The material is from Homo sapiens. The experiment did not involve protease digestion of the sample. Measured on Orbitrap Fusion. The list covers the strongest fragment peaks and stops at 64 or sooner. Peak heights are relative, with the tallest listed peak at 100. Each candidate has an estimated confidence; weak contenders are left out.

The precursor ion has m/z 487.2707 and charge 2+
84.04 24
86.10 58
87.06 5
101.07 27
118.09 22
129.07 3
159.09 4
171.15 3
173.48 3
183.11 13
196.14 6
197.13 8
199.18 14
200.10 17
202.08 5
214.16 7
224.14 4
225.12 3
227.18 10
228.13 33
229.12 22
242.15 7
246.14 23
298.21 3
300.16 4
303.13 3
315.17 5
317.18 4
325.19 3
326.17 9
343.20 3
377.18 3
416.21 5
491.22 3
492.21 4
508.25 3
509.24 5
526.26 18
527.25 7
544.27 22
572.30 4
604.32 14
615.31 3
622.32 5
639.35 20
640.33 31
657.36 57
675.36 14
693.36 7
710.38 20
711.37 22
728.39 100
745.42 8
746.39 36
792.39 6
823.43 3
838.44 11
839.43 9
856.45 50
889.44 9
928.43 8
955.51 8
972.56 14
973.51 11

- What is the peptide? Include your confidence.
  QLTSNLAQV (prob. 99%)

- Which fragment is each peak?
  Q-NH3 immonium 84.04 | L/I immonium 86.10 | N immonium 87.06 | a1 101.07 | y1 118.09 | internal AQ 200.10 | internal SN 202.08 | a2 214.16 | b2-H2O 224.14 | b2-NH3 225.12 | y2-H2O 228.13 | y2-NH3 229.12 | b2 242.15 | y2 246.14 | y3-NH3 300.16 | internal TSN 303.13 | internal SNL 315.17 | y3 317.18 | b3-H2O 325.19 | b3-NH3 326.17 | b3 343.20 | internal LTSN 416.21 | b5-H2O 526.26 | b5-NH3 527.25 | b5 544.27 | b6-H2O 639.35 | b6-NH3 640.33 | b6 657.36 | b7-H2O 710.38 | b7-NH3 711.37 | b7 728.39 | b8-H2O 838.44 | b8-NH3 839.43 | b8 856.45